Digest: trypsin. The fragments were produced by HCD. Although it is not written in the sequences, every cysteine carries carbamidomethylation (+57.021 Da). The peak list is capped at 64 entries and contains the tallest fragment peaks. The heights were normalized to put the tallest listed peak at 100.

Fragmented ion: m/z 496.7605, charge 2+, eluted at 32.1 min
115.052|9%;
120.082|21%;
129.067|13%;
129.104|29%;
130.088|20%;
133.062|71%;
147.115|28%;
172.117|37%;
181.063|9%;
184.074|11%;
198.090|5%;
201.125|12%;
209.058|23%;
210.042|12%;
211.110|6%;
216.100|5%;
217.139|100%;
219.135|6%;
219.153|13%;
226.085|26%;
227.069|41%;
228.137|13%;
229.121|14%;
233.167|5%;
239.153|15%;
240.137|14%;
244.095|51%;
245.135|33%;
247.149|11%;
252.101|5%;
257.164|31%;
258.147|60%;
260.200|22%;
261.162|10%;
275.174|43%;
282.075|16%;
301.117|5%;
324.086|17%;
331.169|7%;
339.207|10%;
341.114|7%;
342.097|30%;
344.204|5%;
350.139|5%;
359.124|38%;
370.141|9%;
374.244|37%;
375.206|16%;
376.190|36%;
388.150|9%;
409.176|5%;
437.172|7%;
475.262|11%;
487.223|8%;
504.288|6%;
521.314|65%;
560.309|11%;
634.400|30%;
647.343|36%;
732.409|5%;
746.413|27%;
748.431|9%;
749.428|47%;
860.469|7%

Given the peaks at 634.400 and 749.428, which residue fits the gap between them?
The distance between the peaks is 115.028, which fits the residue mass of asparagine (N) with deamidation, 115.027.

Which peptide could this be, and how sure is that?
DQN(deam)IFVQK
ID confidence: 99%

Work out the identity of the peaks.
{"521.314": "y4", "258.147": "y2-NH3", "244.095": "b2", "749.428": "y6", "275.174": "y2", "227.069": "b2-NH3", "359.124": "b3", "374.244": "y3", "376.190": "int(N(deam)IF)", "257.164": "y2-H2O", "342.097": "b3-NH3", "634.400": "y5", "129.104": "y1-H2O", "147.115": "y1", "226.085": "b2-H2O", "120.082": "F immonium", "130.088": "y1-NH3", "375.206": "int(FVQ)", "229.121": "int(N(deam)I)", "228.137": "int(VQ)", "219.153": "int(FV-CO)", "201.125": "int(N(deam)I-CO)", "247.149": "int(FV)", "475.262": "int(N(deam)IFV)", "261.162": "y4(2+)", "860.469": "y7-NH3", "341.114": "b3-H2O", "504.288": "y4-NH3", "216.100": "a2"}